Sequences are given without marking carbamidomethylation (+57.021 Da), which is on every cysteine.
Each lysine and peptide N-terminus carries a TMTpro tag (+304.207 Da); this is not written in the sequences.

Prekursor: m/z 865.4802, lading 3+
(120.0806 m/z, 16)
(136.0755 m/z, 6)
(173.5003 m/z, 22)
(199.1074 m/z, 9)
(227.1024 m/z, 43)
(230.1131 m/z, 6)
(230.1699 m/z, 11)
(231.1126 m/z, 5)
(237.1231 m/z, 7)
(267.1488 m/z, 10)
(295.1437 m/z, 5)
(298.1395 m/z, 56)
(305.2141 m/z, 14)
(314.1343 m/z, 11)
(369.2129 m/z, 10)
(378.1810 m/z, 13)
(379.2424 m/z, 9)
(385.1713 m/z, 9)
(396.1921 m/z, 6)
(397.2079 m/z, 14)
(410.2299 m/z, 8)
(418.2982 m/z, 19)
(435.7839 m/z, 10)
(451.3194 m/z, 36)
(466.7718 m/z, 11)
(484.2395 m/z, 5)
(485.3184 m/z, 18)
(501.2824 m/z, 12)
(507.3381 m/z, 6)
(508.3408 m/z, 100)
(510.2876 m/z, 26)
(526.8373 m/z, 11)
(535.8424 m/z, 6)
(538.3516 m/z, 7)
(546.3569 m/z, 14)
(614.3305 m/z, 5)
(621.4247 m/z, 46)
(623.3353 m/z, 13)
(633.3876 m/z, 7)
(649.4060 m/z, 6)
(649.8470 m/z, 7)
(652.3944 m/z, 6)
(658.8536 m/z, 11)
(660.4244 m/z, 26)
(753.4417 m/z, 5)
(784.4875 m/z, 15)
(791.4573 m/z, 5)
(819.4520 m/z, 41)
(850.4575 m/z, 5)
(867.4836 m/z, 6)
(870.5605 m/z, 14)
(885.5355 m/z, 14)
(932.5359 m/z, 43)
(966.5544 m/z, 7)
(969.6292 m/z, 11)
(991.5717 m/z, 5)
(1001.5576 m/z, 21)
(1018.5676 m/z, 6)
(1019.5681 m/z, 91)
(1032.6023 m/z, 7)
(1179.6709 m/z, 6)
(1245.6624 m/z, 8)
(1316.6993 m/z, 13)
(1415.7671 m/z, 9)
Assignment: LQSGELSPEAVFFTYLGK [0.99]
Modifications: only the fixed ones | Elemental formula: C109[13C]14H190N22[15N]4O34 | Calculated mass: 2593.4289 Da | Explained intensity: 69% | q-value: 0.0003 | Species: Rattus norvegicus | Observed mass: 2593.419 Da
Fragment annotation:
451.3194  y1
508.3408  y2
621.4247  y3
784.4875  y4
885.5355  y5
1032.6023  y6
1179.6709  y7
418.2982  b1
546.3569  b2
633.3876  b3
819.4520  b5
932.5359  b6
1019.5681  b7
1245.6624  b9
1316.6993  b10
1415.7671  b11
1001.5576  b7-H2O
791.4573  a5
991.5717  a7
199.1074  int(PE-CO)
227.1024  int(PE)
267.1488  int(FF-CO)
295.1437  int(FF)
298.1395  int(PEA)
314.1343  int(SPE)
378.1810  int(FFT-H2O)
385.1713  int(SPEA)
396.1921  int(FFT)
397.2079  int(PEAV)
120.0806  Imm-F
136.0755  Imm-Y
305.2141  whole tag

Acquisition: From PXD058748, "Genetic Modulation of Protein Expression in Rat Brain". The sample was prepared from Rattus norvegicus. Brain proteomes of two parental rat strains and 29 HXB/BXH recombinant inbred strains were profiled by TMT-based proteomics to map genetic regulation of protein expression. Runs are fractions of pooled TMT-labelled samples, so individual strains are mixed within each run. Experimental condition: material: whole brain. The digestion used trypsin. Instrument used: Orbitrap Fusion. Fragmentation used: HCD.